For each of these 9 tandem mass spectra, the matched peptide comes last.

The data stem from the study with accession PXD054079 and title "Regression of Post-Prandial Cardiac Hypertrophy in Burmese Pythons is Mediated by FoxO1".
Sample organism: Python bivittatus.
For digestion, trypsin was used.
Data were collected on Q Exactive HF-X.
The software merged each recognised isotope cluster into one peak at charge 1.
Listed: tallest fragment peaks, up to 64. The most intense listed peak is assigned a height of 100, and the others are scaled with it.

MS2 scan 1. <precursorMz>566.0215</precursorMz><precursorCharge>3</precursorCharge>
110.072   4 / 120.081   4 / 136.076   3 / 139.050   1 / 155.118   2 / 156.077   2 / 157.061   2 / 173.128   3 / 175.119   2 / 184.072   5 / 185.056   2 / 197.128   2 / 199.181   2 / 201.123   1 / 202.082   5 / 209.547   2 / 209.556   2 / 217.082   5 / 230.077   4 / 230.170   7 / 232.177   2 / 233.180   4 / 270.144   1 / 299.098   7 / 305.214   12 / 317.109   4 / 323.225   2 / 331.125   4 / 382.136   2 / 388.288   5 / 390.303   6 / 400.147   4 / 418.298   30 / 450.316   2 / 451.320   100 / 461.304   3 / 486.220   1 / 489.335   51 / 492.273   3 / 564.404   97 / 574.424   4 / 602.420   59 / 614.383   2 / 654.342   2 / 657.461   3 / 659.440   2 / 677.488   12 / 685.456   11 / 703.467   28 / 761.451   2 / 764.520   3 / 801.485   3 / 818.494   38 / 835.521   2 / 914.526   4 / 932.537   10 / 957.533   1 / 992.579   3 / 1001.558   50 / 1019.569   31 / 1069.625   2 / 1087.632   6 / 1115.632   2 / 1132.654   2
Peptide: [TMTpro]-IALTDNSLIK[TMTpro]
Certainty: confident
Peak labels: 173.13 (internal-SL-CO), 184.07 (internal-NS-H2O), 201.12 (internal-SL), 202.08 (internal-NS), 217.08 (internal-TD), 230.08 (internal-DN), 299.10 (internal-DNS-H2O), 305.21 (tag ion), 317.11 (internal-DNS), 331.13 (internal-TDN), 390.30 (a1), 418.30 (b1), 451.32 (y1), 489.34 (b2), 564.40 (y2), 574.42 (a3), 602.42 (b3), 677.49 (y3), 685.46 (b4-H2O), 703.47 (b4), 764.52 (y4), 818.49 (b5), 914.53 (b6-H2O), 932.54 (b6), 1001.56 (b7-H2O), 1019.57 (b7), 1115.63 (b8-NH3), 1132.65 (b8)

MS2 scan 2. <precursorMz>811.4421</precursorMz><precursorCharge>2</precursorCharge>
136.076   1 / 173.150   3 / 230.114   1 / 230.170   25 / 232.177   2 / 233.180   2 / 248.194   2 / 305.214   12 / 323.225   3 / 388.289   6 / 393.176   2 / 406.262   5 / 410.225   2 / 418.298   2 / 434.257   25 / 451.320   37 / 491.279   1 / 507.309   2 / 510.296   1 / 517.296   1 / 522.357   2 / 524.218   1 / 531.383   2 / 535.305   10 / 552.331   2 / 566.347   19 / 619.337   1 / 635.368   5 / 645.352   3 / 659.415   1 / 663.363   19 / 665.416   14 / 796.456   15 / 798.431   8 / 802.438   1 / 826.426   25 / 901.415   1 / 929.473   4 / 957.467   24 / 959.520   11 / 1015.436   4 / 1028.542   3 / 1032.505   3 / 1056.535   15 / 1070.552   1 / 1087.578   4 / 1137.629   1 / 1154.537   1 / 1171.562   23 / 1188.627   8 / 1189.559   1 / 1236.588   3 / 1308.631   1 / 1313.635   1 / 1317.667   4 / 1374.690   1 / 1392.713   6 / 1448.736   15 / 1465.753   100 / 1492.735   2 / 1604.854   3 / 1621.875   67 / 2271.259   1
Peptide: [TMTpro]-ETQYMVDK[TMTpro]
Certainty: confident
Peak labels: 136.08 (immonium Y), 230.11 (internal-TQ), 305.21 (tag ion), 393.18 (internal-TQY), 406.26 (a1), 434.26 (b1), 451.32 (y1), 507.31 (a2), 517.30 (b2-H2O), 524.22 (internal-TQYM), 535.31 (b2), 566.35 (y2), 635.37 (a3), 645.35 (b3-H2O), 663.36 (b3), 665.42 (y3), 796.46 (y4), 798.43 (a4), 802.44 (parent-H2O++), 826.43 (b4), 929.47 (a5), 957.47 (b5), 959.52 (y5), 1028.54 (a6), 1056.54 (b6), 1070.55 (y6-NH3), 1087.58 (y6), 1154.54 (b7-NH3), 1171.56 (b7), 1188.63 (y7), 1621.88 (parent)

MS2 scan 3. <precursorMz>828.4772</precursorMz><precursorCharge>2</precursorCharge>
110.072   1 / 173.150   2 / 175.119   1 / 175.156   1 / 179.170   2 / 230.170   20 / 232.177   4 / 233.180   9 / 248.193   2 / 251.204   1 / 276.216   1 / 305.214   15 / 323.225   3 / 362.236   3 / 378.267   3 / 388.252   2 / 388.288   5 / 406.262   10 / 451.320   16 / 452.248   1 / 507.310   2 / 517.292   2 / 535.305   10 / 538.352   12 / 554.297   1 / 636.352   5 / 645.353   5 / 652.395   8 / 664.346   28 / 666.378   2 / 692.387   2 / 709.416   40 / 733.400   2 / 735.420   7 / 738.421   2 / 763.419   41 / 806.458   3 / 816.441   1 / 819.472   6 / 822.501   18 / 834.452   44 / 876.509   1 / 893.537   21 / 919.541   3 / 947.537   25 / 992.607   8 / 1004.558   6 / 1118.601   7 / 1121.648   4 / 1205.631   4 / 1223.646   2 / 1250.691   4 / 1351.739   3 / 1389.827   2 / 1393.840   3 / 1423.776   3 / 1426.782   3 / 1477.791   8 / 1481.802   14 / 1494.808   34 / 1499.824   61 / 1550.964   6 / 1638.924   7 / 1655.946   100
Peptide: [TMTpro]-TEEVAIGNSK[TMTpro]
Certainty: confident
Peak labels: 305.21 (tag ion), 378.27 (a1), 406.26 (b1), 451.32 (y1), 507.31 (a2), 517.29 (b2-H2O), 535.31 (b2), 538.35 (y2), 636.35 (a3), 652.40 (y3), 664.35 (b3), 692.39 (y4-NH3), 709.42 (y4), 735.42 (a4), 763.42 (b4), 806.46 (a5), 816.44 (b5-H2O), 819.47 (parent-H2O++), 822.50 (y5), 834.45 (b5), 876.51 (y6-NH3), 893.54 (y6), 919.54 (a6), 947.54 (b6), 992.61 (y7), 1004.56 (b7), 1118.60 (b8), 1121.65 (y8), 1205.63 (b9), 1250.69 (y9), 1655.95 (parent)

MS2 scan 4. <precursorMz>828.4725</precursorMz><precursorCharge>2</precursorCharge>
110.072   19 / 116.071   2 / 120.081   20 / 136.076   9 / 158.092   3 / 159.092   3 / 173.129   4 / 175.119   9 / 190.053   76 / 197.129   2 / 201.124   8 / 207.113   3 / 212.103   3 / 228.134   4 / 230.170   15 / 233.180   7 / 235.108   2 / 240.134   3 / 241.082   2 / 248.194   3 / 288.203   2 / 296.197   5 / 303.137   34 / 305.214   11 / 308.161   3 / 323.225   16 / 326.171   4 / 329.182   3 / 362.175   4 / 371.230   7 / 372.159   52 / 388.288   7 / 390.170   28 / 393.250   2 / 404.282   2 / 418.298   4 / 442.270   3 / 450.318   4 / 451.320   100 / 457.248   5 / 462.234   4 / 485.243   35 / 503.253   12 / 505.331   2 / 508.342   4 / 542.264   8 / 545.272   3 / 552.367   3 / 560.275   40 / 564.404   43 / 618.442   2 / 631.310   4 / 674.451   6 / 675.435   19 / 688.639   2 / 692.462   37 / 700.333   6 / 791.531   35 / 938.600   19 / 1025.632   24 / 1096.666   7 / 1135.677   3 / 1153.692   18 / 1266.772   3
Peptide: [Acetyl]-M[Oxidation]LSLGASFVQIK[TMTpro]
Certainty: confident
Peak labels: 120.08 (immonium F), 173.13 (internal-LS-CO), 190.05 (b1), 201.12 (internal-LS), 207.11 (internal-SF-CO), 228.13 (internal-VQ), 235.11 (internal-SF), 303.14 (b2), 305.21 (tag ion), 326.17 (b3-CH4SO), 329.18 (internal-SLGA), 362.18 (a3), 371.23 (internal-LSLG), 372.16 (b3-H2O), 390.17 (b3), 451.32 (y1), 462.23 (internal-SFVQ), 485.24 (b4-H2O), 503.25 (b4), 542.26 (b5-H2O), 560.28 (b5), 564.40 (y2), 631.31 (b6), 674.45 (y3-H2O), 675.44 (y3-NH3), 692.46 (y3), 700.33 (b7-H2O), 791.53 (y4), 938.60 (y5), 1025.63 (y6), 1096.67 (y7), 1135.68 (y8-H2O), 1153.69 (y8), 1266.77 (y9)

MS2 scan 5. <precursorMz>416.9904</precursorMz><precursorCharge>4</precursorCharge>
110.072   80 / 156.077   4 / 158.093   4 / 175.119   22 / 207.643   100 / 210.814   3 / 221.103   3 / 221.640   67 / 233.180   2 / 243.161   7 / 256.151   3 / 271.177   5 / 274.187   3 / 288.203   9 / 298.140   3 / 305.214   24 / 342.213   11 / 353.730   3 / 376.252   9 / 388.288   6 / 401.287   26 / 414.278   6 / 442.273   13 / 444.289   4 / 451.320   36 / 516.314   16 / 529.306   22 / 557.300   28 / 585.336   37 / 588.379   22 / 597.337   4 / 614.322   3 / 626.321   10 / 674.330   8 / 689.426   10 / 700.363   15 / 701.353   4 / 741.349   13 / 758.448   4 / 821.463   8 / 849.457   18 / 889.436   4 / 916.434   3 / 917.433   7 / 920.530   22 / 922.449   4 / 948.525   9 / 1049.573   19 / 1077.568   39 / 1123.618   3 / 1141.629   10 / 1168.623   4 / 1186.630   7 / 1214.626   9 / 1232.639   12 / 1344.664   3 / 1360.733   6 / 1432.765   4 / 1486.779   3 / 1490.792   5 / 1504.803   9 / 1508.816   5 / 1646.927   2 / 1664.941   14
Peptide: [TMTpro]-RVEC[Carbamidomethyl]VEHK[TMTpro]
Certainty: confident
Peak labels: 110.07 (immonium H), 305.21 (tag ion), 451.32 (y1), 588.38 (y2), 689.43 (b3), 821.46 (a4), 849.46 (b4), 920.53 (a5), 948.53 (b5), 1049.57 (a6), 1077.57 (b6), 1186.63 (y7-H2O), 1214.63 (b7), 1664.94 (parent)

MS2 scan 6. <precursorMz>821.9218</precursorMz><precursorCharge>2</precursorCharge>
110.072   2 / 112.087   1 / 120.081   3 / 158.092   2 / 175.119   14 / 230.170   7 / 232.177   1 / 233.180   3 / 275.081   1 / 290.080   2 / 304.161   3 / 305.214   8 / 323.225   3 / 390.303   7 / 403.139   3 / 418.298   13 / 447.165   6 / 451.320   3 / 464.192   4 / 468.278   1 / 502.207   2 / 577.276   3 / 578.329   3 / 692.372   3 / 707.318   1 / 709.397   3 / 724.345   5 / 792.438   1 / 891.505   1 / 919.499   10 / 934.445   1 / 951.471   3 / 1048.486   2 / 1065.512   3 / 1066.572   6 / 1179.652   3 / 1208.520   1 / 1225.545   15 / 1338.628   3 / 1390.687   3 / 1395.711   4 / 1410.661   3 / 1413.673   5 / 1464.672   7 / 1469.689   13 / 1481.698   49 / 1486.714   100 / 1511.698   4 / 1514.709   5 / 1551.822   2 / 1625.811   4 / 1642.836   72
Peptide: [TMTpro]-IC[Carbamidomethyl]NQVFIC[Carbamidomethyl]ER
Certainty: confident
Peak labels: 112.09 (immonium R-NH3), 120.08 (immonium F), 158.09 (y1-NH3), 175.12 (y1), 304.16 (y2), 305.21 (tag ion), 390.30 (a1), 403.14 (internal-C[Carbamidomethyl]NQ), 418.30 (b1), 447.17 (y3-NH3), 464.19 (y3), 502.21 (internal-C[Carbamidomethyl]NQV), 577.28 (y4), 578.33 (b2), 692.37 (b3), 707.32 (y5-NH3), 724.35 (y5), 891.51 (a5), 919.50 (b5), 934.45 (y7-NH3), 951.47 (y7), 1048.49 (y8-NH3), 1065.51 (y8), 1066.57 (b6), 1179.65 (b7), 1208.52 (y9-NH3), 1225.55 (y9), 1642.84 (parent)

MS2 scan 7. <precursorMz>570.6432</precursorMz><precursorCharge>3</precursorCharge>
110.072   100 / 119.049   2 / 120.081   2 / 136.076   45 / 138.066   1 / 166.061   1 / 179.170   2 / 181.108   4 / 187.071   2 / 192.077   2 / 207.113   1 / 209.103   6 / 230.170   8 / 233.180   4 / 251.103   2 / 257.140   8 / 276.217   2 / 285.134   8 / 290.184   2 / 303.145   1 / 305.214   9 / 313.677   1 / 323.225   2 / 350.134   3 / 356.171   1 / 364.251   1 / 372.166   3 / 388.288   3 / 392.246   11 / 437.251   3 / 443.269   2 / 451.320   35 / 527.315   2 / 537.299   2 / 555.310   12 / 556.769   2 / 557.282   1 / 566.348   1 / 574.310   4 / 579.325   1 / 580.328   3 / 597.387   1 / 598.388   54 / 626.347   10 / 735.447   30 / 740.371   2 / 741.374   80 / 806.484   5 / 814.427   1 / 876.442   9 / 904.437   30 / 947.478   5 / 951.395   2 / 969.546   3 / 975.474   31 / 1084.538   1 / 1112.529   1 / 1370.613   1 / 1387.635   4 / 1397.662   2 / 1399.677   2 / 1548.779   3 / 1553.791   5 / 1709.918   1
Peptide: [TMTpro]-SYADYAHFK[TMTpro]
Certainty: confident
Peak labels: 110.07 (immonium H), 120.08 (immonium F), 136.08 (immonium Y), 181.11 (internal-AH-CO), 187.07 (internal-AD), 209.10 (internal-AH), 257.14 (internal-HF-CO), 285.13 (internal-HF), 305.21 (tag ion), 350.13 (internal-YAD), 356.17 (internal-AHF), 364.25 (a1), 372.17 (internal-YAH), 392.25 (b1), 451.32 (y1), 527.32 (a2), 537.30 (b2-H2O), 555.31 (b2), 556.77 (b7++), 598.39 (y2), 626.35 (b3), 735.45 (y3), 741.37 (b4), 806.48 (y4), 876.44 (a5), 904.44 (b5), 947.48 (a6), 969.55 (y5), 975.47 (b6), 1084.54 (a7), 1112.53 (b7), 1709.92 (parent)

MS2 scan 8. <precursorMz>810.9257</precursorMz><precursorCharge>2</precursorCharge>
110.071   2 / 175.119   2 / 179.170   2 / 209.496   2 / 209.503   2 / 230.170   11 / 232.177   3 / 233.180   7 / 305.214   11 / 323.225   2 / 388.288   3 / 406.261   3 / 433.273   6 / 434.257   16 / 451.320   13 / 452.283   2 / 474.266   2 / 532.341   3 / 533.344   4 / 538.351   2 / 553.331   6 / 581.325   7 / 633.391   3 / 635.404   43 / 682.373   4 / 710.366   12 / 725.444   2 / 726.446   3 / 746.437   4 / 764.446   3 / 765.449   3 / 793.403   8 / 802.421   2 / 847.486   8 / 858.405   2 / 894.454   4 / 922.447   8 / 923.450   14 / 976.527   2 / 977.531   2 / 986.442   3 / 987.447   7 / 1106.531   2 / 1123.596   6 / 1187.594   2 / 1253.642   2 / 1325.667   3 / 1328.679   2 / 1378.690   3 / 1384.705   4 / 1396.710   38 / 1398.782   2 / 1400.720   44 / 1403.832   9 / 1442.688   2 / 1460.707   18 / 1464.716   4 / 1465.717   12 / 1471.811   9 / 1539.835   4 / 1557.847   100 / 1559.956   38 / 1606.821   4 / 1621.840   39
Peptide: [TMTpro]-EFEM[Oxidation]EPSK[TMTpro]
Certainty: confident
Peak labels: 305.21 (tag ion), 406.26 (a1), 434.26 (b1), 451.32 (y1), 538.35 (y2), 553.33 (a2), 581.33 (b2), 635.40 (y3), 682.37 (a3), 710.37 (b3), 746.44 (y4-H2O), 764.45 (y4), 793.40 (b4-CH4SO), 847.49 (y5-CH4SO), 894.45 (y5-NH3), 922.45 (b5-CH4SO), 976.53 (y6-CH4SO), 977.53 (y6-CH4SO 13C), 986.44 (b5), 1106.53 (b7-CH4SO), 1123.60 (y7-CH4SO), 1187.59 (y7)

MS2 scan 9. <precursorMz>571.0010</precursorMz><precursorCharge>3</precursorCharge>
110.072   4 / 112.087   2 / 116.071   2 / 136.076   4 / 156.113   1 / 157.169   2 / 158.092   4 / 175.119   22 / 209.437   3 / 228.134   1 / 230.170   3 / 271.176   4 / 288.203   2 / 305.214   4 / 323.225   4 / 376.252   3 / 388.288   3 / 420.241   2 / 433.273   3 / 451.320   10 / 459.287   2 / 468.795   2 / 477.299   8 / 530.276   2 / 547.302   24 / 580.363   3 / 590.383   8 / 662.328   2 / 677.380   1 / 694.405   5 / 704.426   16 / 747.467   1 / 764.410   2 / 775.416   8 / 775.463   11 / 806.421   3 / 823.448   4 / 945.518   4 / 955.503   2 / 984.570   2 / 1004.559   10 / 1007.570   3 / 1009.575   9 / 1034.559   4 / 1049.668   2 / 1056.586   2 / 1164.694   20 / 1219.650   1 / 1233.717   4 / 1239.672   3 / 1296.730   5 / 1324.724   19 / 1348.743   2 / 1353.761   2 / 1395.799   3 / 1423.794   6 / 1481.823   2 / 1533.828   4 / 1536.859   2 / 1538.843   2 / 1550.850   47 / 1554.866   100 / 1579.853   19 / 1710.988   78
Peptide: [TMTpro]-ATLNALENEK[TMTpro]
Certainty: fairly confident
Peak labels: 305.21 (tag ion), 376.25 (b1), 451.32 (y1), 459.29 (b2-H2O), 477.30 (b2), 580.36 (y2), 590.38 (b3), 677.38 (y3-NH3), 694.41 (y3), 704.43 (b4), 747.47 (a5), 775.46 (b5), 806.42 (y4-NH3), 823.45 (y4), 1007.57 (y6), 1710.99 (parent)